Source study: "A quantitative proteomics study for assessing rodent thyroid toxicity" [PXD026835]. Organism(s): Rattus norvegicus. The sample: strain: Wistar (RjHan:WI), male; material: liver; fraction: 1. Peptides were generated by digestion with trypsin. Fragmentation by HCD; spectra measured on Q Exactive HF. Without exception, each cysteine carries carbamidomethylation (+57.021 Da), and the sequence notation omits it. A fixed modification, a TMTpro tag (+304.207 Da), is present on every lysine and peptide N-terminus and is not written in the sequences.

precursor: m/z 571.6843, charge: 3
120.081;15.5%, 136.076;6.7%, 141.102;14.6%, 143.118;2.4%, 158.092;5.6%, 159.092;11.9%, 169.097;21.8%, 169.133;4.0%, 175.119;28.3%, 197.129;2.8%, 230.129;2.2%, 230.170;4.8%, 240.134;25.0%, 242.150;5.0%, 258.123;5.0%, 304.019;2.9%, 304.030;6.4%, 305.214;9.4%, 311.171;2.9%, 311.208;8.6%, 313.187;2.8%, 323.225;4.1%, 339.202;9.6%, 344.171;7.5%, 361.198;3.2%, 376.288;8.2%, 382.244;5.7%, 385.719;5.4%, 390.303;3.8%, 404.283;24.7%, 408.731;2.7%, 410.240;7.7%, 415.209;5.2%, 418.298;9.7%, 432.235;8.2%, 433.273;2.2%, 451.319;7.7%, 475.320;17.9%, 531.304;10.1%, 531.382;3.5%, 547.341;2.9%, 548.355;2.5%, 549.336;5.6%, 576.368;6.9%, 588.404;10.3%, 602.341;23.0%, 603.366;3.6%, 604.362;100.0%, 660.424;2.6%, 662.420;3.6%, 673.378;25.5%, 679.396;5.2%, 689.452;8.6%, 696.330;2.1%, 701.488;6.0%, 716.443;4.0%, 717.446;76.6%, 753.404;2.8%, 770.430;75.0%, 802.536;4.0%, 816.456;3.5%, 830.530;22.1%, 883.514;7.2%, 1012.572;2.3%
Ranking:
- VAELLLPAAVAWR (almost certain, 99%)
Modifications: only the fixed ones; Elemental formula: C75[13C]7H134N18[15N]2O19; Monoisotopic mass: 1712.0310 Da; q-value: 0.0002; Species: Rattus norvegicus; Neutral mass: 1712.031 Da
Identified fragments:
- y1, 175.119
- y2, 361.198
- y3, 432.235
- y4, 531.304
- y5, 602.341
- y6, 673.378
- y7, 770.430
- y7++, 385.719
- y8, 883.514
- b1, 404.283
- b2, 475.320
- b3, 604.362
- b4, 717.446
- b5, 830.530
- y1-NH3, 158.092
- y2-NH3, 344.171
- y3-NH3, 415.209
- y7-NH3, 753.404
- a1, 376.288
- a3, 576.368
- a4, 689.452
- a5, 802.536
- int(PA-CO), 141.102
- int(PA), 169.097
- int(AW-CO), 230.129
- int(PAA), 240.134
- int(AAV), 242.150
- int(AW), 258.123
- int(AAVA), 313.187
- int(PAAV), 339.202
- int(PAAVA), 410.240
- imm. W, 159.092
- tag ion, 305.214